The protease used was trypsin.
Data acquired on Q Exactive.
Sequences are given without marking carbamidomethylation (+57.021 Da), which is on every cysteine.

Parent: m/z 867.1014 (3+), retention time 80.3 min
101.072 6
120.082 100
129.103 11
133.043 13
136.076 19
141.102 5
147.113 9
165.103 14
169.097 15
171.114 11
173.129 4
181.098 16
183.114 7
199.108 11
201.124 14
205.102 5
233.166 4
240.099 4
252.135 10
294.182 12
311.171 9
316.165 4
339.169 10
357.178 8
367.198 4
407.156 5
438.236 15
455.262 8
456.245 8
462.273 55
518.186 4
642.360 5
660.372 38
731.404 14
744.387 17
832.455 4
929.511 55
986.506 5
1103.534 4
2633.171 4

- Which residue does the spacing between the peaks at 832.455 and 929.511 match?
  Measured gap 97.056 versus residue mass 97.053: a match to proline (P).

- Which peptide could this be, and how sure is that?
  EVGAVLQQYDFIFCPTAPTPAFK
Conf.: very high

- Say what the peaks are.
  {"y1": 147.113, "y2": 294.182, "y3 2+": 183.114, "y4": 462.273, "y6": 660.372, "y7": 731.404, "y8": 832.455, "y9": 929.511, "b4": 357.178, "b5": 456.245, "b10": 1103.534, "y1-H2O": 129.103, "y6-H2O": 642.360, "b4-H2O": 339.169, "b5-H2O": 438.236, "a2": 201.124, "internal-AP-CO": 141.102, "internal-AP": 169.097, "internal-AV": 171.114, "internal-PT-H2O": 181.098, "internal-PT": 199.108, "internal-PAF": 316.165, "internal-PTAP": 367.198, "internal-QYD": 407.156, "Imm-Q": 101.072, "Imm-F": 120.082, "Imm-C(cam)": 133.043, "Imm-Y": 136.076}

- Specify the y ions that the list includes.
  y1, y2, y3, y4, y6, y7, y8 and y9.

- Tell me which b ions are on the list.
  b4, b5 and b10.

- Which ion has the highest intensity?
  At m/z 120.082 the ion is Imm-F, which denotes the immonium ion of phenylalanine.